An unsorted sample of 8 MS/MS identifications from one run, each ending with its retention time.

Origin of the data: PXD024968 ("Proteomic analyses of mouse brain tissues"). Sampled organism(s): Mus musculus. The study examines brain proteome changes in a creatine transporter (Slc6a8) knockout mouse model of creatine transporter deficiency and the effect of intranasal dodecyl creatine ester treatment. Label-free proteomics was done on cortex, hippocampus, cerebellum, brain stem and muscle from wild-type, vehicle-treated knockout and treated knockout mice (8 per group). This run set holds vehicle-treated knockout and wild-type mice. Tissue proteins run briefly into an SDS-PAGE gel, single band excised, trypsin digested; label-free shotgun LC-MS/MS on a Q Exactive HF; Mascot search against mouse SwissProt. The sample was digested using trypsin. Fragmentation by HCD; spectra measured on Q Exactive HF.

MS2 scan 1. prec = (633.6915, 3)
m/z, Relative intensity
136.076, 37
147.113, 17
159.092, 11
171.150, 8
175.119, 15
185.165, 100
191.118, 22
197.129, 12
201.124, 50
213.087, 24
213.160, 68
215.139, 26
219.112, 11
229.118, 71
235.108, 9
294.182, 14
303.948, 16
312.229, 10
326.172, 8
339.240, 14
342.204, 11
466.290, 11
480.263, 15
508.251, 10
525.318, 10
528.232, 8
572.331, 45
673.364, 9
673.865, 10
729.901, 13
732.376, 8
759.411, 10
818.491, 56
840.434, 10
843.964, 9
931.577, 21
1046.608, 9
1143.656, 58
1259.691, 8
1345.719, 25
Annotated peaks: 147.113 y1+, 294.182 y2+, 480.263 y3+, 818.491 y6+, 931.577 y7+, 466.290 y7++, 1046.608 y8+, 1143.656 y9+, 572.331 y9++, 1345.719 y11+, 673.364 y11++, 729.901 y12++, 843.964 y14++, 213.160 b2+, 312.229 b3+, 185.165 a2+, 201.124 internal-IS, 213.087 internal-DP, 229.118 internal-VE, 326.172 internal-PDL, 339.240 internal-PLK, 342.204 internal-VEI, 525.318 internal-PLKW, 159.092 imm. W, 673.865 y11++ 13C
Top hit: LVVEISDPDLPLKWFK
Match confidence: 99%
Recorded at 80.5 min

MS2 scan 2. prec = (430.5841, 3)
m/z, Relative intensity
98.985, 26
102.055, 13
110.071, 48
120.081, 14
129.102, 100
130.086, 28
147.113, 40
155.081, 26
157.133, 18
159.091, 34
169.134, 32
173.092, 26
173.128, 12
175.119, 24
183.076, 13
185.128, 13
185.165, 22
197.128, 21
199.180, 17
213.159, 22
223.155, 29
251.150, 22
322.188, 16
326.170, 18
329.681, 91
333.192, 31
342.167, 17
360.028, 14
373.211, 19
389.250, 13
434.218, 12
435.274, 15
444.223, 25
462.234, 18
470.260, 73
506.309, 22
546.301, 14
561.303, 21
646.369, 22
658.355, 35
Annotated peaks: 147.113 y1+, 373.211 y3+, 470.260 y4+, 251.150 b2+, 322.188 b3+, 435.274 b4+, 506.309 b5+, 129.102 y1-H2O+, 130.086 y1-NH3+, 223.155 a2+, 102.055 imm. E, 110.071 imm. H, 159.091 imm. W
Top hit: HIAIAWKPPEK
Match confidence: 99%
Recorded at 31.4 min

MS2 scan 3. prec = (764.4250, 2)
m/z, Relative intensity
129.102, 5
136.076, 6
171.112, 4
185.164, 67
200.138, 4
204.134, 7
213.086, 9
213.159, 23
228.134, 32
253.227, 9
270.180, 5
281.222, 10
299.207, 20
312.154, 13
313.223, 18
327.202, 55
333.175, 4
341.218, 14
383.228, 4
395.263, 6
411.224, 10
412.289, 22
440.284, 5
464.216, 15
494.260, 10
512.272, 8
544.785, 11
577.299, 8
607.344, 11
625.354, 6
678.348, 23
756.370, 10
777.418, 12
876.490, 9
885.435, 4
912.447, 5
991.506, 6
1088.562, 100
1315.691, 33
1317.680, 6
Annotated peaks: 204.134 y2+, 333.175 y3+, 464.216 y4+, 577.299 y5+, 678.348 y6+, 777.418 y7+, 876.490 y8+, 991.506 y9+, 1088.562 y10+, 544.785 y10++, 1315.691 y13+, 213.159 b2+, 270.180 b3+, 327.202 b4+, 440.284 b5+, 129.102 y1-H2O+, 185.164 a2+, 299.207 a4+, 412.289 a5+, 171.112 internal-IG, 213.086 internal-PD, 228.134 internal-IGG, 312.154 internal-PDV, 341.218 internal-IGGL, 411.224 internal-PDVV, 512.272 internal-PDVVT, 625.354 internal-PDVVTI
Top hit: VIGGLPDVVTIMEGK
Match confidence: 99%
Recorded at 81.6 min

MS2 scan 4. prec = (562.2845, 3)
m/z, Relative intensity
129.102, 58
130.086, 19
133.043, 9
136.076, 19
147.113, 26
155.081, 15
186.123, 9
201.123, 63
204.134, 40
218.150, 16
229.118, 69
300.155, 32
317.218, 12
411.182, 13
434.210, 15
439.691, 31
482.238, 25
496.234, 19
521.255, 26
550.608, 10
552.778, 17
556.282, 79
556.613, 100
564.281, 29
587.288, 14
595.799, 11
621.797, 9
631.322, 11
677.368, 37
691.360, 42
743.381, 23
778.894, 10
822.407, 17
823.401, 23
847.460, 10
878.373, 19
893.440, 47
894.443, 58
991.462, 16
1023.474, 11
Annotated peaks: 147.113 y1+, 204.134 y2+, 317.218 y3+, 564.281 y5+, 677.368 y6+, 847.460 y8+, 631.322 y11++, 743.381 y13++, 778.894 y14++, 129.102 y1-H2O+, 130.086 y1-NH3+, 186.123 y2-H2O+, 691.360 y12-NH3++, 411.182 b7-NH3++, 878.373 b8-NH3+, 439.691 b8-NH3++, 991.462 b9-NH3+, 496.234 b9-NH3++, 552.778 b10-NH3++, 595.799 b11-H2O++, 556.282 p-H2O+++, 556.613 p-NH3+++, 201.123 internal-LS, 300.155 internal-EGI, 133.043 imm. C(cam)
Top hit: QASHREEGILSC(cam)IGK
Match confidence: 99%
Recorded at 29.4 min

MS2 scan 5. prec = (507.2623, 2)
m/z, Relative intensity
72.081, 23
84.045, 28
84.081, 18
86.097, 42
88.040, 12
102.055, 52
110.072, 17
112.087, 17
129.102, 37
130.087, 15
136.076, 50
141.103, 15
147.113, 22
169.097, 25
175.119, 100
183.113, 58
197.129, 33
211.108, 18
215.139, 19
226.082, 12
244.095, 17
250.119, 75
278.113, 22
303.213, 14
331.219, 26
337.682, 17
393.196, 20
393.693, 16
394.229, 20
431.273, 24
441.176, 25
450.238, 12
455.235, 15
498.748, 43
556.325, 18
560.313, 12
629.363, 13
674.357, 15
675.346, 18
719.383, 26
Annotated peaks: 175.119 y1+, 331.219 y2+, 450.238 y6++, 278.113 b2+, 441.176 b3+, 719.383 y5-NH3+, 250.119 a2+, 498.748 p-NH3++, 84.045 imm. E-H2O, 86.097 imm. L/I, 102.055 imm. E, 112.087 imm. R-NH3, 136.076 imm. Y
Top hit: NYYLERR
Match confidence: 99%
Recorded at 19.0 min

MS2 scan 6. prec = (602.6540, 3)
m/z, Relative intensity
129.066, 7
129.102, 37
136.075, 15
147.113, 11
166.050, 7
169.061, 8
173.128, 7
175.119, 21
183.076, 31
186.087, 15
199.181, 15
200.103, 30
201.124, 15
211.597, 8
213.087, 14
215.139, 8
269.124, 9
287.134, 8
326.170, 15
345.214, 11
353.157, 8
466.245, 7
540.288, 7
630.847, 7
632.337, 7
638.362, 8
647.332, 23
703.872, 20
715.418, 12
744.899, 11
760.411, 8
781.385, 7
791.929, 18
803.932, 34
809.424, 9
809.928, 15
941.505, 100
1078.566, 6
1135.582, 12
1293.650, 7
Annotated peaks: 175.119 y1+, 715.418 y6+, 941.505 y8+, 1078.566 y9+, 1135.582 y10+, 1293.650 y12+, 647.332 y12++, 703.872 y13++, 760.411 y14++, 803.932 y15++, 200.103 b2+, 287.134 b3+, 183.076 b2-NH3+, 269.124 b3-H2O+, 129.066 internal-AG, 173.128 internal-SL-CO, 201.124 internal-SL, 353.157 internal-SAGH
Top hit: AQSLLSAGHPEGEQIIR
Match confidence: 99%
Recorded at 42.5 min

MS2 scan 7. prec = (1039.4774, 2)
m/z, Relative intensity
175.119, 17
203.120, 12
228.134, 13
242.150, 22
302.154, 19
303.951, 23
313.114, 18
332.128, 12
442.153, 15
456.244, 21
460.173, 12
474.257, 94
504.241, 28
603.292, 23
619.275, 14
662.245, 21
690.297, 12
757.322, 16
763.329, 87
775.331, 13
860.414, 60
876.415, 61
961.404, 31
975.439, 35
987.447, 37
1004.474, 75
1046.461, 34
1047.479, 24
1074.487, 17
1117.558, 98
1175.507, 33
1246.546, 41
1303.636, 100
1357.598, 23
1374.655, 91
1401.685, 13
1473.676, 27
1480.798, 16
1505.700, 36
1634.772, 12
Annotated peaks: 474.257 y4+, 603.292 y5+, 763.329 y6+, 876.415 y7+, 1004.474 y8+, 1117.558 y9+, 1303.636 y10+, 1374.655 y11+, 1505.700 y12+, 1634.772 y13+, 228.134 b3+, 775.331 b8+, 961.404 b9+, 1074.487 b10+, 456.244 y4-H2O+, 987.447 y8-NH3+, 757.322 b8-H2O+, 242.150 internal-LQ, 332.128 internal-EMA
Top hit: IGGSEEMAWLQIC(cam)EPTEK
Match confidence: 99%
Another precursor seems to contribute: MVALMQEKNDLQLQVQAEADGLADAEER [z=3] - 175.119 y1+, 302.154 b3+, 504.241 y4+, 860.414 y8+, 975.439 y9+, 1401.685 b12+, 1473.676 y14+
Recorded at 75.3 min

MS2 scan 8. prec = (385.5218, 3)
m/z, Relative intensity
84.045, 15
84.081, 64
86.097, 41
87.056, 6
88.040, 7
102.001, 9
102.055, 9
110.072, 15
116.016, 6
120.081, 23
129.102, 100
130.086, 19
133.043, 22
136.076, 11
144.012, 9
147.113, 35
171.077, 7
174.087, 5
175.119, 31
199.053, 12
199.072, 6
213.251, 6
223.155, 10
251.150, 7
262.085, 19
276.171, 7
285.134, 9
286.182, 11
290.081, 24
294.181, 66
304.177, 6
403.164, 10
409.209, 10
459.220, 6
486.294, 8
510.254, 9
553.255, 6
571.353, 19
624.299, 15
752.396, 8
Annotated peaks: 147.113 y1+, 294.181 y2+, 409.209 y3+, 510.254 y4+, 624.299 y5+, 752.396 y6+, 290.081 b2+, 403.164 b3+, 129.102 y1-H2O+, 130.086 y1-NH3+, 276.171 y2-H2O+, 133.043 a1+, 262.085 a2+, 459.220 internal-KNTD, 84.045 imm. E-H2O, 84.081 imm. K-NH3, 86.097 imm. L/I, 87.056 imm. N, 88.040 imm. D, 102.055 imm. E, 120.081 imm. F
Top hit: C(cam)EIKNTDFK
Match confidence: 99%
Recorded at 17.8 min